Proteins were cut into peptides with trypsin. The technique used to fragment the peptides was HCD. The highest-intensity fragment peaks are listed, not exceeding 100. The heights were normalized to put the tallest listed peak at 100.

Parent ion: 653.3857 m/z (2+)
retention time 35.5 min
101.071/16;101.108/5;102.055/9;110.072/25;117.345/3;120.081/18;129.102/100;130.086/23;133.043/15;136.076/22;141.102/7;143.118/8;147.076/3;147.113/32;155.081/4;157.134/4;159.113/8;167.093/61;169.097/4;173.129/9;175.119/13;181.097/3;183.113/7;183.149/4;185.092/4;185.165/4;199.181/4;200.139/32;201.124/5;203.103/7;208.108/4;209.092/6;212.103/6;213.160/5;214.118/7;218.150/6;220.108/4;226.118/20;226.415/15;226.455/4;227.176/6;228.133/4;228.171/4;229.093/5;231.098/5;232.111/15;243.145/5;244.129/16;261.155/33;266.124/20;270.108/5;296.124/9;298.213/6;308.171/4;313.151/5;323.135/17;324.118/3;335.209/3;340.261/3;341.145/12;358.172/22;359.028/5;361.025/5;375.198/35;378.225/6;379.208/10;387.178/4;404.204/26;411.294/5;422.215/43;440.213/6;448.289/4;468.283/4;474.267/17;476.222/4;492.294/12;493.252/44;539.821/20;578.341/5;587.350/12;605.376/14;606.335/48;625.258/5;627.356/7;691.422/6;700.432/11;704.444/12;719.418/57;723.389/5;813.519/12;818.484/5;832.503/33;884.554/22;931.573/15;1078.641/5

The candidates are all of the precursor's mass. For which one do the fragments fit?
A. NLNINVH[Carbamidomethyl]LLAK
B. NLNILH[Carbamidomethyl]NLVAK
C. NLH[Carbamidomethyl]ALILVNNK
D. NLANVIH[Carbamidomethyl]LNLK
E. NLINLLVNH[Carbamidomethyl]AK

The peptide is NLH[Carbamidomethyl]ALILVNNK (C). Matched b and y ions by option: 5 for A, 5 for B, 17 for C, 4 for D and 5 for E.

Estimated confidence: fairly high
Peak annotations:
  147.113 y1
  261.155 y2
  375.198 y3
  474.267 y4
  587.350 y5
  700.432 y6
  813.519 y7
  884.554 y8
  1078.641 y9
  539.821 y9^2+
  228.133 b2
  422.215 b3
  493.252 b4
  606.335 b5
  719.418 b6
  832.503 b7
  931.573 b8
  129.102 y1-H2O
  130.086 y1-NH3
  243.145 y2-H2O
  244.129 y2-NH3
  358.172 y3-NH3
  404.204 b3-H2O
  476.222 b4-NH3
  200.139 a2
  578.341 a5
  691.422 a6
  185.165 internal LV-CO
  199.181 internal LI-CO
  213.160 internal LV
  214.118 internal VN
  227.176 internal LI
  229.093 internal NN
  266.124 internal H[Carbamidomethyl]A
  298.213 internal ALI
  308.171 internal LH[Carbamidomethyl]
  340.261 internal LIL
  379.208 internal LH[Carbamidomethyl]A
  411.294 internal ALIL
  492.294 internal LH[Carbamidomethyl]AL
  101.108 imm. K
  110.072 imm. H